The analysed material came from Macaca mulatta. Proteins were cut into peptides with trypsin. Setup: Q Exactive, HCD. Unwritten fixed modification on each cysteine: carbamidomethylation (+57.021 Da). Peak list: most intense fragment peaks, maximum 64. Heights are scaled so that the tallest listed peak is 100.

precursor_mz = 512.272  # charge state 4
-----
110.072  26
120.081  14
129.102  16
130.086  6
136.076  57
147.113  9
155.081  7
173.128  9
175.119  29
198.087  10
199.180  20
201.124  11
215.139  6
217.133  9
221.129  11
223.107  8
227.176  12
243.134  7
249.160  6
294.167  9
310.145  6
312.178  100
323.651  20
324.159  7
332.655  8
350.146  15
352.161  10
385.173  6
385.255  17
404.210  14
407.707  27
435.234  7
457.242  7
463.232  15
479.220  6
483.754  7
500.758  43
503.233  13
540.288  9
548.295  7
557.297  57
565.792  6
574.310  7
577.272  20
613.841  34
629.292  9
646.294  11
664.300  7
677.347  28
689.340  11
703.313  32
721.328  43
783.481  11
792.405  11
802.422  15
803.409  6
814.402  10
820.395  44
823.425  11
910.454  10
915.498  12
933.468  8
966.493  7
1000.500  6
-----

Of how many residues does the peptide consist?
Peptide length = 18 residues.

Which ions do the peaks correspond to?
* 312.178 = y2
* 557.297 = y9^2
* 820.395 = b8
* 721.328 = b7
* 500.758 = y8^2
* 613.841 = y10^2
* 703.313 = b7-H2O
* 175.119 = y1
* 677.347 = y5
* 407.707 = y6^2
* 110.072 = imm H
* 577.272 = b5
* 199.180 = internal IL-CO
* 323.651 = b6-H2O^2
* 350.146 = b3
* 463.232 = b4
* 503.233 = internal HHLD
* 227.176 = internal IL
* 201.124 = internal LS
* 646.294 = b6-H2O
* 814.402 = y6
* 352.161 = b7-H2O^2
* 540.288 = y4
* 294.167 = y2-H2O
* 173.128 = internal LS-CO
* 332.655 = b6^2
* 933.468 = b9
* 457.242 = y7^2
* 435.234 = a4
* 548.295 = y9-H2O^2
* 664.300 = b6
* 1000.500 = y8

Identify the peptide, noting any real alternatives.
(pyro)-QTHLNSGVILSVHHLDHR
Match confidence: 99%

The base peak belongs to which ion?
m/z 312.178 is due to y2, that is, the last 2 residues (HR), charge 1+.